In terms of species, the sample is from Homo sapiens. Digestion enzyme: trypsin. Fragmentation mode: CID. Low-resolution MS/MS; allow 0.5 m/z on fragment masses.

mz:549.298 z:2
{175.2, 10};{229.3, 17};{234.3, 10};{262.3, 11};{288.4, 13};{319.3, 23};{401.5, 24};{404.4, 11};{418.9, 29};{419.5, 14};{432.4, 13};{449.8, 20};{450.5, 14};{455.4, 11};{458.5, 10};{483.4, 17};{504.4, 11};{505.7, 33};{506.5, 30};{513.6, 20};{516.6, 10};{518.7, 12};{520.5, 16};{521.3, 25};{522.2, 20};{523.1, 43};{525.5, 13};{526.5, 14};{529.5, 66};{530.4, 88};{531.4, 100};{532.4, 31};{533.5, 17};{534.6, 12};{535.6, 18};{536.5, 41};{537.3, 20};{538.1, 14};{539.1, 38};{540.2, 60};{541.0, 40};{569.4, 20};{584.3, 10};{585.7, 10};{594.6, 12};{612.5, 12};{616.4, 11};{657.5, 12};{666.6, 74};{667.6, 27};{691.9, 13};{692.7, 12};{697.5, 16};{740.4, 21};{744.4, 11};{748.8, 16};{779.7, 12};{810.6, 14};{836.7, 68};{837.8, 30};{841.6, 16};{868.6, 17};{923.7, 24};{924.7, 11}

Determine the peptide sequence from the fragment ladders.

Neutral mass 1096.581 Da (precursor m/z 549.298, 2+).

y ions in order from the C-terminus, measured from water plus a proton (19.018):
y1 175.2: +156.2 = R
y2 288.4: +113.2 = L/I
y3 401.5: +113.1 = L/I
y4 529.5: +128.0 = K/Q
y5 666.6: +137.1 = H
y6 779.7: +113.1 = L/I
y7 836.7: +57.0 = G
Subtract the last y ion from the whole peptide (MH+): 260.9 = tentatively C(+57.02) + T, or F + N, or M(+15.99) + N, order unknown

Series: b; read from: N-terminus; start: a proton (1.007):
b2 262.3: +261.3 = tentatively C(+57.02) + T, or F + N, or M(+15.99) + N, order unknown
b3 319.3: +57.0 = G
b4 432.4: +113.1 = L/I
b5 569.4: +137.0 = H
b6 697.5: +128.1 = K/Q
b7 810.6: +113.1 = L/I
b8 923.7: +113.1 = L/I
The gap from the last b ion to the whole peptide (MH+, less water) is 155.9, which corresponds to R

The steps fix {261.3}GLH(K/Q)LLR, where a mass stands for residues that they leave open. L stands for leucine or isoleucine, which have the same mass.

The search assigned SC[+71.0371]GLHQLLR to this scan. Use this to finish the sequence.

SC[+71.0371] accounts for the 261.3 gap (calc. 261.078).
Peptide mass: 1096.581 Da (calculated).

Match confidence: good, 90%
Labelled peaks: 175.2 is y1, 234.3 is a2, 262.3 is b2, 288.4 is y2, 319.3 is b3, 401.5 is y3, 418.9 is y7++, 432.4 is b4, 529.5 is y4, 540.2 is prec-H2O++, 569.4 is b5, 666.6 is y5, 667.6 is y5 isotope, 697.5 is b6, 779.7 is y6, 810.6 is b7, 836.7 is y7, 837.8 is y7 isotope, 923.7 is b8, 924.7 is b8 isotope